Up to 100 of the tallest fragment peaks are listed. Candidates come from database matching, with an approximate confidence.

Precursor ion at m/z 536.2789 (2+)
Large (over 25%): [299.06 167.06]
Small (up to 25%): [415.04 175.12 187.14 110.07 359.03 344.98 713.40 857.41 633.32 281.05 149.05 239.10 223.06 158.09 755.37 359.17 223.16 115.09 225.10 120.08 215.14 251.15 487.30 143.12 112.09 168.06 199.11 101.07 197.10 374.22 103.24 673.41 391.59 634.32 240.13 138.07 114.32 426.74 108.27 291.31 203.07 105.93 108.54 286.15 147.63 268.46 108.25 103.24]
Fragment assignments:
| m/z | ion |
|---|---|
| 175.12 | y1 |
| 374.22 | y4 |
| 487.30 | y5 |
| 713.40 | y7 |
| 203.07 | b2 |
| 359.17 | b3 |
| 158.09 | y1-NH3 |
| 286.15 | y3-NH3 |
| 426.74 | y8-NH3++ |
| 112.09 | imm. R-NH3 |
Rank 1: SDRPELAGAR (highly likely, 90%)
Theoretical neutral mass: 1070.5469 Da; Mass error: -3.4 ppm; Matched intensity: 15%; From protein: Electron transfer flavoprotein FAD-binding domain protein (etfA_2, A0ABR4RA79); Location: 187-196; Protein's organism: Bordetella bronchiseptica; Precursor neutral mass: 1070.543 Da; Order not shown by the fragments: S1-D2, P4-E5, A7-A9

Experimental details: The biological material was derived from Bordetella bronchiseptica. Experimental condition: material: cells; medium: Stainer-Scholte medium. Digest: trypsin. Acquisition instrument: Q Exactive.